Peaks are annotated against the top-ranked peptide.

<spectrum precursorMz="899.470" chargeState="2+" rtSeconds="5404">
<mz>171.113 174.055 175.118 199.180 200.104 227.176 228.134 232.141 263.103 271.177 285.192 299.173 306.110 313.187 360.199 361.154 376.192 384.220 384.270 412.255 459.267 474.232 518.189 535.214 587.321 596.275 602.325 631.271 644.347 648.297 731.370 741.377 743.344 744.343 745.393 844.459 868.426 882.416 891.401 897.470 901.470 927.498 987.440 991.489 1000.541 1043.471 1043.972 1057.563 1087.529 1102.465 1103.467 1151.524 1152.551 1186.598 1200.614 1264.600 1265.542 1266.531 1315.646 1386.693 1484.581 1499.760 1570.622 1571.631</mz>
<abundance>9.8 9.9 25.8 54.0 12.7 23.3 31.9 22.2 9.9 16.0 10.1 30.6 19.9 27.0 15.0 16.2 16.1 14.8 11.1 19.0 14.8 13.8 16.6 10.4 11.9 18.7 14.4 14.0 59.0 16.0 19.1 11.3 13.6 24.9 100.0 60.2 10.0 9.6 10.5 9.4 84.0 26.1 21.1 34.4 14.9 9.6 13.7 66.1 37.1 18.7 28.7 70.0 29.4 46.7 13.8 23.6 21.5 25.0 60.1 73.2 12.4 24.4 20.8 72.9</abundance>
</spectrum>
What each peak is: 175.118 = y(1) +R, 360.199 = y(3) +AN, 602.325 = y(5) +EI, 731.370 = y(6) +E, 844.459 = y(7) +L, 901.470 = y(8) +G, 1000.541 = y(9) +V, 1057.563 = y(10) +G, 1186.598 = y(11) +E, 1315.646 = y(12) +E, 1386.693 = y(13) +A, 1499.760 = y(14) +L, 171.113 = b(2) +VA, 228.134 = b(3) +G, 299.173 = b(4) +A, 412.255 = b(5) +L, 741.377 = b(8) +AEE, 897.470 = b(10) +GV, 271.177 = a(4), 200.104 = int AGA, 313.187 = int AGAL
Sequence: VAGALAEEGVGLEEIANR
Match confidence: secure, 99%
Modifications: none | Chemical formula: C76H128N22O28 | Calculated mass: 1796.9268 Da | Share of listed intensity explained: 39% | Cleavages seen: 14 of 17 | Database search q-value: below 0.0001 | Measured neutral mass: 1796.925 Da | Stretches of unproven order: V1-A2, E14-I15, A16-N17

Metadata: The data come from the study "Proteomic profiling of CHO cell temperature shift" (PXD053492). Sample species: Cricetulus griseus. Experimental condition: strain: CHO-K1 (monoclonal antibody producing); material: cells; medium: SFM-II; treatment: 37 °C (no shift). Proteins were digested with trypsin. Instrument used: Orbitrap Eclipse. Fragmentation used: HCD.